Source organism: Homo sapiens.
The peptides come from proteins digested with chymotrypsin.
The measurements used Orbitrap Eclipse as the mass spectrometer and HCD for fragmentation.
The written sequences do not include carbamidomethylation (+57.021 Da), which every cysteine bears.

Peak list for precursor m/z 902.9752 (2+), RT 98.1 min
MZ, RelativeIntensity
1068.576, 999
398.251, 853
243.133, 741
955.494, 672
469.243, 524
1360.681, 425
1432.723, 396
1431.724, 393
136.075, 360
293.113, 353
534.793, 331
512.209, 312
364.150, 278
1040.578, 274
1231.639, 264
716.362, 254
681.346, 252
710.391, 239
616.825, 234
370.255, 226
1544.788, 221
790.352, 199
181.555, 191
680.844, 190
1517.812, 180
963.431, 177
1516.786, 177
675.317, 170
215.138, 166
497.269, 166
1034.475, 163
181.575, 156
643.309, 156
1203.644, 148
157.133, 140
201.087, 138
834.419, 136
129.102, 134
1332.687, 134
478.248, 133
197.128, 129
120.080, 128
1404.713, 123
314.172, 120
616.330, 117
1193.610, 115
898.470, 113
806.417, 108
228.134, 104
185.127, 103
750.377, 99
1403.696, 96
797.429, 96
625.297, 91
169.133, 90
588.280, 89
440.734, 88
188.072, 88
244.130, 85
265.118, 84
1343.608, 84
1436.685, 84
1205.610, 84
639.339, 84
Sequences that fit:
1) RAAVPSGASTGIYEALEL 99%
PTMs: none | Chemical formula: C79H129N21O27 | Share of listed intensity explained: 70% | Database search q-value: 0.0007 | Neutral mass: 1803.936 Da
Fragment assignments:
imm. Y 136.075
int(AL-CO) 157.133
int(VP-CO) 169.133
int(AL) 185.127
int(VP) 197.128
int(EA) 201.087
y(2)-H2O 243.133
int(YE-CO) 265.118
int(YE) 293.113
int(EAL) 314.172
int(YEA) 364.150
a(4) 370.255
b(4) 398.251
b(10)-H2O(2+) 440.734
b(11)-H2O(2+) 469.243
b(11)(2+) 478.248
b(12)(2+) 534.793
b(14)(2+) 680.844
b(14)(2+) 13C 681.346
b(8) 710.391
b(15)(2+) 716.362
b(9) 797.429
b(10) 898.470
b(11) 955.494
a(12) 1040.578
b(12) 1068.576
a(13) 1203.644
y(12)-H2O 1205.610
b(13) 1231.639
a(14) 1332.687
b(14) 1360.681
b(15) 1431.724
b(15) 13C 1432.723
b(16) 1544.788